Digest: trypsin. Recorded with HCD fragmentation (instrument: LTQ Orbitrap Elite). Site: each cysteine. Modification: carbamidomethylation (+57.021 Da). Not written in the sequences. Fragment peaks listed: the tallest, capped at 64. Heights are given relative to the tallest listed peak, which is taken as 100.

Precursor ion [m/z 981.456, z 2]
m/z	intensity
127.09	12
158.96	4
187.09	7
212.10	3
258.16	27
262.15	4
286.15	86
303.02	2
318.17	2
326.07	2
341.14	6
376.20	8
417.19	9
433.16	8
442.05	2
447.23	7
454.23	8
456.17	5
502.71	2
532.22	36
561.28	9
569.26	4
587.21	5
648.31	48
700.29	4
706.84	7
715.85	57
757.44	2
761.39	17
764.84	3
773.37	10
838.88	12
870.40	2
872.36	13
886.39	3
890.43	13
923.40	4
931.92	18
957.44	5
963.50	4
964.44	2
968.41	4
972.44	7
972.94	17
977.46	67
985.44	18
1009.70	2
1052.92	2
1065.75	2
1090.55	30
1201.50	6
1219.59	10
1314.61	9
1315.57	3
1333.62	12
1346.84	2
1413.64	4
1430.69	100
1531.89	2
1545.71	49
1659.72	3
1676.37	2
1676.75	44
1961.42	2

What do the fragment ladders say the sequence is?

A precursor at m/z 981.456 with charge 2+ means a neutral mass of 1960.897 Da.

The y ions, taken from the C-terminus, build up from water plus a proton (19.018):
y2 262.15: +243.13 = a mass that would fit D + K, or R + S
y3 376.20: +114.05 = N
y4 447.23: +71.03 = A
y5 561.28: +114.05 = N
y6 648.31: +87.03 = S
y7 761.39: +113.08 = L/I
y8 890.43: +129.04 = E
y9 977.46: +87.03 = S
y10 1090.55: +113.09 = L/I
y11 1219.59: +129.04 = E
y12 1333.62: +114.03 = N
y13 1430.69: +97.07 = P
y14 1545.71: +115.02 = D
y15 1676.75: +131.04 = M
MH+ minus the last y ion: 285.15 = a mass that would fit E + R, or V + W

Take a proton (1.007) as the start and read the b series from the N-terminus:
b2 286.15: +285.14 = a mass that would fit E + R, or V + W
b3 417.19: +131.04 = M
b4 532.22: +115.03 = D
b? 872.36: +340.14 = a gap of unknown composition
b? 985.44: +113.08 = L/I
b? 1314.61: +329.17 = a gap of unknown composition

Sequence with mass gaps: [285.14 Da]MDPNELSELSNAN[243.13 Da]. Mass does not tell L from I, so L stands for either.

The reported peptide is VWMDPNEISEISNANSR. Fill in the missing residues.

- VW: calculated 285.148, observed 285.14
- SR: calculated 243.133, observed 243.13
Its calculated mass is 1960.895 Da, and the precursor gives 1960.897.

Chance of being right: 0.99
Marked peaks: y13 1430.69, b2 286.15, y9 977.46, y13²⁺ 715.85, y14 1545.71, y6 648.31, y15 1676.75, b4 532.22, y10 1090.55, a2 258.16, b8 985.44, y16²⁺ 931.92, p-NH3²⁺ 972.94, y7 761.39, y8 890.43, b7 872.36, y15²⁺ 838.88, y12 1333.62, y14²⁺ 773.37, y11 1219.59, b3 417.19, y5 561.28, b11 1314.61, internal WMD 433.16, y3 376.20, internal PNEI 454.23, p-H2O²⁺ 972.44, y4 447.23, y13-H2O²⁺ 706.84, internal PNE 341.14, internal DPNE 456.17, y2 262.15, y16-NH3²⁺ 923.40, b8-NH3 968.41, y14-NH3²⁺ 764.84, y15-NH3 1659.72, internal PN 212.10